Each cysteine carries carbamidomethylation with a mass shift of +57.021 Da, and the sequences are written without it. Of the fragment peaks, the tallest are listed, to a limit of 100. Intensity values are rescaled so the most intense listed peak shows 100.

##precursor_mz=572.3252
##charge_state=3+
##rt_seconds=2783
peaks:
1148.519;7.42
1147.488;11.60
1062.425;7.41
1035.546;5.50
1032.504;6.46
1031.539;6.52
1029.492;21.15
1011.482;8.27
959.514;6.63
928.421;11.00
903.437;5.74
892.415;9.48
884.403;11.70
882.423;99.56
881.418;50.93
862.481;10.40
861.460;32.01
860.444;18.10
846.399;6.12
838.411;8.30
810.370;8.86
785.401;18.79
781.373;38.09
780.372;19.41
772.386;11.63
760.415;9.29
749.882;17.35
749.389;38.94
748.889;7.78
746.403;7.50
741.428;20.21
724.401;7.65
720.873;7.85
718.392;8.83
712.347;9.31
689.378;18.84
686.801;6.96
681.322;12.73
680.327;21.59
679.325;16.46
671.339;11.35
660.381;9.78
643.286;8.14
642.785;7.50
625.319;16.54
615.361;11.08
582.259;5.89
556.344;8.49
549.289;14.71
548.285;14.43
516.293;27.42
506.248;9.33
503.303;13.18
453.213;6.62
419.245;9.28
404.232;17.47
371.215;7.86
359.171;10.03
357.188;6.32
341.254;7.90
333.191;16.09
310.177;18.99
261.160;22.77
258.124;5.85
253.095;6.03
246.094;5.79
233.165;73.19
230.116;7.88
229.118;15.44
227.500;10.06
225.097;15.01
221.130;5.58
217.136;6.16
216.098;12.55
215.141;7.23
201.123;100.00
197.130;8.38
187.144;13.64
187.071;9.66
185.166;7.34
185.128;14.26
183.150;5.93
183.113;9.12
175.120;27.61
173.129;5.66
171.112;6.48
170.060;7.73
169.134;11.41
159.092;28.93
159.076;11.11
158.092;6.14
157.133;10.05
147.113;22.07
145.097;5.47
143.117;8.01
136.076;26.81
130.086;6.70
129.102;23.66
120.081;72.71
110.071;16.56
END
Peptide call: KIVSQQGITAWVAWK
Confidence: 0.50
Lower-ranked matches: KIVSQQGLTAWVAWK - 0.50
Leucine and isoleucine cannot be told apart here.
Precursor neutral mass: 1713.954 Da
Peaks accounted for for the first candidate: 129.10 y1-H2O, 130.09 y1-NH3, 147.11 y1, 159.09 Imm-W, 333.19 y2, 341.25 b3, 371.22 b7²⁺, 404.23 y3, 419.25 b8-NH3²⁺, 503.30 y4, 516.29 y9²⁺, 556.34 b5, 689.38 y5, 724.40 b7-NH3, 741.43 b7, 760.42 y6, 861.46 y7
Probable co-eluting peptide: LFTTMELMR, 2+, precursor 571.29. Ions: 175.12 y1, 261.16 b2, 548.29 y4, 679.33 y5, 780.37 y6, 881.42 y7

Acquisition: Source organism: Bos taurus. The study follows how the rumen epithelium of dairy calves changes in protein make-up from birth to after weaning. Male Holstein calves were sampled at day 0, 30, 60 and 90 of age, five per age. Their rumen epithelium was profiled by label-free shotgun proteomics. Sample details: strain: Holstein; material: rumen epithelium. The digestion used trypsin. Acquisition: HCD on Q Exactive HF.